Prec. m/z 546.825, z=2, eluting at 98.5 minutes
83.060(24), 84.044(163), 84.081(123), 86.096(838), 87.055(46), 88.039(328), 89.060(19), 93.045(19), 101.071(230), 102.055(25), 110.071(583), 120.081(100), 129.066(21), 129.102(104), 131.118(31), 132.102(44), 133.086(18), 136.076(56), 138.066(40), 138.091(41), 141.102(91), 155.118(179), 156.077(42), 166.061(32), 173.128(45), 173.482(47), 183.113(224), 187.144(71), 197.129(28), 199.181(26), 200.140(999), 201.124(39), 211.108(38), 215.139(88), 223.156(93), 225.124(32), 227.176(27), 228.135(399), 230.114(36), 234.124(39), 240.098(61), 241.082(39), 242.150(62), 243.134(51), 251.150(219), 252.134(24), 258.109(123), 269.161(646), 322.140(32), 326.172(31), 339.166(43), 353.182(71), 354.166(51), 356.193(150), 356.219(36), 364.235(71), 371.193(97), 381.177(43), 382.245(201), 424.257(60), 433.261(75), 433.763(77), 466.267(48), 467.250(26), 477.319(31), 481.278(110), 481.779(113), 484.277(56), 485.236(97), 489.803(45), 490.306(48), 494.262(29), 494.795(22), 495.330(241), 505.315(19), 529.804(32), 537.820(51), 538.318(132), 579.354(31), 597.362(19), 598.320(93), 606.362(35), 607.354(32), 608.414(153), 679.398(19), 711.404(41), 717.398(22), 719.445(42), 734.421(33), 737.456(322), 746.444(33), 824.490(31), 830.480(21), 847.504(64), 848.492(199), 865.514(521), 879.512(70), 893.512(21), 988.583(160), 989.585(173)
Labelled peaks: 132.102: y1 +L, 269.161: y2 +H, 382.245: y3 +L, 495.330: y4 +L, 608.414: y5 +L, 737.456: y6 +E, 865.514: y7 +Q, 433.261: y7^2, 489.803: y8^2 +L, 228.135: b2 +NL, 356.193: b3 +Q, 485.236: b4 +E, 598.320: b5 +L, 711.404: b6 +L, 824.490: b7 +L, 481.278: b8^2 +H, 251.150: y2-H2O, 364.235: y3-H2O, 477.319: y4-H2O, 719.445: y6-H2O, 847.504: y7-H2O, 848.492: y7-NH3, 424.257: y7-H2O^2, 211.108: b2-NH3, 339.166: b3-NH3, 87.055: a1, 200.140: a2, 537.820: parent-H2O^2, 199.181: internal LL-CO, 215.139: internal EL-CO, 225.124: internal EL-H2O, 227.176: internal LL, 230.114: internal QE-CO, 240.098: internal QE-H2O, 242.150: internal LQ, 243.134: internal EL, 258.109: internal QE, 353.182: internal LQE-H2O, 356.219: internal ELL, 371.193: internal LQE, 484.277: internal LQEL, 84.044: E-H2O immonium, 86.096: L/I immonium, 101.071: Q immonium, 102.055: E immonium, 110.071: H immonium, 433.763: y7^2 iso1, 481.779: b8^2 iso1, 490.306: y8^2 iso1
Assignment: NLQELLLHL
Confidence: 0.50
Other possibilities: NLEQLLLHL - 0.25

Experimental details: Sample species: Homo sapiens. Digestion: none; peptides measured without protease treatment. Fragmentation was carried out by HCD, with Orbitrap Fusion as the instrument.